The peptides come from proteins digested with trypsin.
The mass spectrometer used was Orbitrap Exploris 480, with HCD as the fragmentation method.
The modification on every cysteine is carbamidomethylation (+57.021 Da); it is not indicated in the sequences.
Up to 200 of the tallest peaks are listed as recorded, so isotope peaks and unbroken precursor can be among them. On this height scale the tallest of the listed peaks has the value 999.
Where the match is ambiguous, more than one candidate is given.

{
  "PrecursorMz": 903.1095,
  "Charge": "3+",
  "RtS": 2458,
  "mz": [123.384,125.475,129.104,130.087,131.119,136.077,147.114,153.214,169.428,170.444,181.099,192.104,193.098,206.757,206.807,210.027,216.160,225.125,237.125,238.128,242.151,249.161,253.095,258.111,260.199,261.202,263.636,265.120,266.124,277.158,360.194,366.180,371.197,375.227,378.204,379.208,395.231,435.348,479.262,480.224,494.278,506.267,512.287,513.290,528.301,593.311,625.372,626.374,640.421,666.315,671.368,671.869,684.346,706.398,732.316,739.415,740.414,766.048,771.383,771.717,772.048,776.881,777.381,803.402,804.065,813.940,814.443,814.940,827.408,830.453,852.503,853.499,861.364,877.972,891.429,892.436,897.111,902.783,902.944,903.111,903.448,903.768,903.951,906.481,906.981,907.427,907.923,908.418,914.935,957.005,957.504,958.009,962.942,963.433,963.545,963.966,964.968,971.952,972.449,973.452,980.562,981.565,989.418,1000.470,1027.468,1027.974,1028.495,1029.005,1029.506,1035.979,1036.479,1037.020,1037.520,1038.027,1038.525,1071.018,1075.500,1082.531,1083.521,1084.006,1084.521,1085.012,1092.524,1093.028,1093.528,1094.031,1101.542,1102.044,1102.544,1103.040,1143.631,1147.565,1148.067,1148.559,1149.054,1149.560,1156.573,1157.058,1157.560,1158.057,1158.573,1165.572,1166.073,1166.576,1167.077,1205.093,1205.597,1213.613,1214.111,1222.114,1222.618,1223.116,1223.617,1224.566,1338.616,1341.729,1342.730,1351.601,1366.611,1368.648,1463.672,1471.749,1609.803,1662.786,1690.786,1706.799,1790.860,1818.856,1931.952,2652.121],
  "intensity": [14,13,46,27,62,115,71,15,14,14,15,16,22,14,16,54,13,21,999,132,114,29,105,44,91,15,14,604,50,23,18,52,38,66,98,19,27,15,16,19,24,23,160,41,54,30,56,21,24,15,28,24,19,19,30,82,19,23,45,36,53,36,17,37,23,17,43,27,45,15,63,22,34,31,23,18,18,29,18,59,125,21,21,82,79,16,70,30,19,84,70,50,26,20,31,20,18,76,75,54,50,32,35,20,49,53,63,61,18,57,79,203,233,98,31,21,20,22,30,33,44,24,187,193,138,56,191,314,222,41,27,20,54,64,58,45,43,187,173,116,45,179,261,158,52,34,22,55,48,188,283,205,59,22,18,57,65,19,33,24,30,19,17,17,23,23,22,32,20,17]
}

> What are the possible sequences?
- TYLQECTGQREPTYQLNIHDIK (very strong, 99%)

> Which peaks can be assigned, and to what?
y1 147.114
y2 260.199
y3 375.227
y4 512.287
y5 625.372
y6 739.415
y7 852.503
y8 980.562
y9 1143.631
y11 1341.729
y11 2+ 671.368
y13 2+ 813.940
y14 2+ 877.972
y15 2+ 906.481
y16 2+ 957.005
y17 2+ 1037.020
y18 2+ 1101.542
y19 2+ 1165.572
y19 3+ 777.381
y20 2+ 1222.114
b2 265.120
b3 378.204
b4 506.267
b11 1366.611
b12 1463.672
b20 2+ 1224.566
y1-H2O 129.104
y1-NH3 130.087
y4-H2O 494.278
y19-H2O 2+ 1156.573
y19-NH3 2+ 1157.058
y20-NH3 2+ 1213.613
b3-H2O 360.194
a2 237.125
a11 1338.616
prec-H2O 3+ 897.111
prec 3+ 903.111
internal-LQ 242.151
internal-YL-CO 249.161
internal-HD 253.095
internal-QE 258.111
internal-YL 277.158
internal-IHD 366.180
internal-LQE 371.197
internal-IHDI 479.262
internal-NIHD 480.224
imm. Y 136.077
a2 M+1 238.128
y2 M+1 261.202
b2 M+1 266.124
b3 M+1 379.208
y4 M+1 513.290
y5 M+1 626.374
y11 2+ M+1 671.869
y6 M+1 740.414
y7 M+1 853.499
prec 3+ M+1 903.448
y15 2+ M+1 906.981
y16 2+ M+1 957.504
y16 2+ M+2 958.009
y8 M+1 981.565
y17 2+ M+1 1037.520
y17 2+ M+2 1038.027
y17 2+ M+3 1038.525
y18 2+ M+1 1102.044
y18 2+ M+2 1102.544
y18 2+ M+3 1103.040
y19-NH3 2+ M+1 1157.560
y19-NH3 2+ M+2 1158.057
y19 2+ M+1 1166.073
y19 2+ M+2 1166.576
y19 2+ M+3 1167.077
y20-NH3 2+ M+1 1214.111
y20 2+ M+1 1222.618
y20 2+ M+2 1223.116
y20 2+ M+3 1223.617
y11 M+1 1342.730